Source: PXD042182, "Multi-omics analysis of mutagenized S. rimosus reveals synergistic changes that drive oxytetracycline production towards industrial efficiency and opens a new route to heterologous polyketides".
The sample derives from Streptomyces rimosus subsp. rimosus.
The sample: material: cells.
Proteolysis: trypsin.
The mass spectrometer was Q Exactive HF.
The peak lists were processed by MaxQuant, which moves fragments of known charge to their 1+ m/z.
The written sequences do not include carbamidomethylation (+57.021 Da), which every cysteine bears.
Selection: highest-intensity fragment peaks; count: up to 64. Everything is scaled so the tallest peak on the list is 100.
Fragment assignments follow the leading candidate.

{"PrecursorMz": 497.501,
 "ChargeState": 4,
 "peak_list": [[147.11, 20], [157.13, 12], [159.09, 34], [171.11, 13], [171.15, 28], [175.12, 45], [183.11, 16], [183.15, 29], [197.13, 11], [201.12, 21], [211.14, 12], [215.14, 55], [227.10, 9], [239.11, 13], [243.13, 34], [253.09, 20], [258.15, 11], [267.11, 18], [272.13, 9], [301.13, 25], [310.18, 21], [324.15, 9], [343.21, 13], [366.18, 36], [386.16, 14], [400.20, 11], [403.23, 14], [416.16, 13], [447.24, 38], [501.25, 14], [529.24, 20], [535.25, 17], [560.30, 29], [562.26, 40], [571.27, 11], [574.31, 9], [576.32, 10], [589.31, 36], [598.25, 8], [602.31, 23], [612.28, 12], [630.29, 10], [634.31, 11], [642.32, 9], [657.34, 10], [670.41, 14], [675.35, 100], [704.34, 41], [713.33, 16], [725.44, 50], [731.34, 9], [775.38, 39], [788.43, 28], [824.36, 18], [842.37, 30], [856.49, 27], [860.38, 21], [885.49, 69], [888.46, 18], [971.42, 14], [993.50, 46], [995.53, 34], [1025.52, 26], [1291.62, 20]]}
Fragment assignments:
| m/z | ion |
|---|---|
| 147.11 | y1 +K |
| 310.18 | y2 +Y |
| 447.24 | y3 +H |
| 562.26 | y4 +D |
| 675.35 | y5 +I |
| 788.43 | y6 +I |
| 885.49 | y7 +P |
| 243.13 | b2 +LE |
| 642.32 | b5 +VYH |
| 657.34 | y5-H2O |
| 215.14 | a2 |
| 366.18 | int. IDH |
| 400.20 | int. VYH |
| 416.16 | int. DHY |
| 501.25 | int. VYHT |
| 529.24 | int. EVYH |
| 576.32 | int. PIIDH |
Ranked matches:
  LEVYHTETEPIIDHYK [almost certain]
Elemental formula: C91H135N21O29
Calculated monoisotopic mass: 1985.9735 Da
Intensity explained: 35%
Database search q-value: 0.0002
From protein: Adenylate kinase (adk, A0ABY3Z3L6)
Protein's organism: Streptomyces rimosus
Neutral mass: 1985.975 Da